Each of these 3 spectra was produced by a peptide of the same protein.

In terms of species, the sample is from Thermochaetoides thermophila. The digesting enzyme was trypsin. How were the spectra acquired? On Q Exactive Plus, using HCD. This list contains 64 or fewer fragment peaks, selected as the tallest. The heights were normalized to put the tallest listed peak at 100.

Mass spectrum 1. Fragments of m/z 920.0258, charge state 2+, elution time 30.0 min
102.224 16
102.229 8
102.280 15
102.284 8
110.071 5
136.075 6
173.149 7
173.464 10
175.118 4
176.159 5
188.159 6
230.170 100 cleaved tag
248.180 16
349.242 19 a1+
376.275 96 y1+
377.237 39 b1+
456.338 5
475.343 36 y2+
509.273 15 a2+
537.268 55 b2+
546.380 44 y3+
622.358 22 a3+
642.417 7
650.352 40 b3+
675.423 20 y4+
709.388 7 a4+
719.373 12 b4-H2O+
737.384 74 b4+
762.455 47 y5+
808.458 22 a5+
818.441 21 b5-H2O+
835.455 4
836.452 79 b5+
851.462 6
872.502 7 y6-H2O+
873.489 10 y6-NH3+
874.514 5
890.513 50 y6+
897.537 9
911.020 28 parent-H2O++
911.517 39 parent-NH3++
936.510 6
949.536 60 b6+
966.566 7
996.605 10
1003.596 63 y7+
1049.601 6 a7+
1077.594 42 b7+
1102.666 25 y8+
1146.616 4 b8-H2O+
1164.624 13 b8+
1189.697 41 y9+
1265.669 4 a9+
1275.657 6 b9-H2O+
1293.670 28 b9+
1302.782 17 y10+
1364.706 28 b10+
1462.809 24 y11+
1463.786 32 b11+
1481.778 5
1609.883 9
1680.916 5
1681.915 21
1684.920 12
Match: [+229.1629]-FC[+57.0215]LSVLQSEAVK[+229.1629]
Estimated probability: 0.99

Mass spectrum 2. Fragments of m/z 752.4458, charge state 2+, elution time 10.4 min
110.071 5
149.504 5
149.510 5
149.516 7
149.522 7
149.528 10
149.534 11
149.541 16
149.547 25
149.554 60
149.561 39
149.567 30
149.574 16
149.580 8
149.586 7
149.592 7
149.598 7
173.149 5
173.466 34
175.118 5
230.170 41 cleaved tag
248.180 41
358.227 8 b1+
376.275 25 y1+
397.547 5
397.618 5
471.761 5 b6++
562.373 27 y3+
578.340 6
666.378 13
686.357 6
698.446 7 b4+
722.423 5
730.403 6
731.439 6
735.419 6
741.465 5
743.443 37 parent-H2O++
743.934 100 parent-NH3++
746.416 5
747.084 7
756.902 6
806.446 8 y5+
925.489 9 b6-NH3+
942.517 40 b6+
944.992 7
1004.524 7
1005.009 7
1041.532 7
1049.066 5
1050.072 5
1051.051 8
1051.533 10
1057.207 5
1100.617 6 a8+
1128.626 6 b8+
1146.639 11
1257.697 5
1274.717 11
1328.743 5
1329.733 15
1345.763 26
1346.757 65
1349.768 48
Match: [+229.1629]-QAIREDSVK[+229.1629]
Estimated probability: 0.90

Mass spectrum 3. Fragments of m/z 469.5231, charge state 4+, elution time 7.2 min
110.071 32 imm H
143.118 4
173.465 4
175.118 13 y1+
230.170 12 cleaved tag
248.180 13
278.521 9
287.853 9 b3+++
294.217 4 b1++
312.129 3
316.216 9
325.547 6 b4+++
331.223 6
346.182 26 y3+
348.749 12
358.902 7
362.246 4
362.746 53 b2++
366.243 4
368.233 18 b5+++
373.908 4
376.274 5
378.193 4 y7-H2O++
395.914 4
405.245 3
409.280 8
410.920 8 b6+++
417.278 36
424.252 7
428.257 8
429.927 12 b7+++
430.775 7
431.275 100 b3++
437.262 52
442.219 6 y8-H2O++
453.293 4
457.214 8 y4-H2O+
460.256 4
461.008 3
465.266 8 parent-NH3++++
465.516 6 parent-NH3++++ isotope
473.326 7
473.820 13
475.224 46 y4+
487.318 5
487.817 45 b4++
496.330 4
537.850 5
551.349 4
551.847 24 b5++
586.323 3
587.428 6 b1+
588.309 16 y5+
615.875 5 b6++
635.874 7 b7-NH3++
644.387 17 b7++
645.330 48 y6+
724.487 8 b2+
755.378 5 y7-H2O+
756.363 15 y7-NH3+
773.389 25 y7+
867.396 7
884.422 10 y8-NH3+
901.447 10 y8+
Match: [+229.1629]-K[+229.1629]HHLQQGLEGNR
Estimated probability: 0.99

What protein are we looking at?
hydroxyacylglutathione hydrolase (CTHT_0066070, G0SGE8, Chaetomium thermophilum).

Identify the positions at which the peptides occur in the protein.
QAIREDSVK (45-53), FCLSVLQSEAVK (186-197), KHHLQQGLEGNR (454-465).

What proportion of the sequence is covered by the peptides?
6% of the protein: 33 of 511 residues.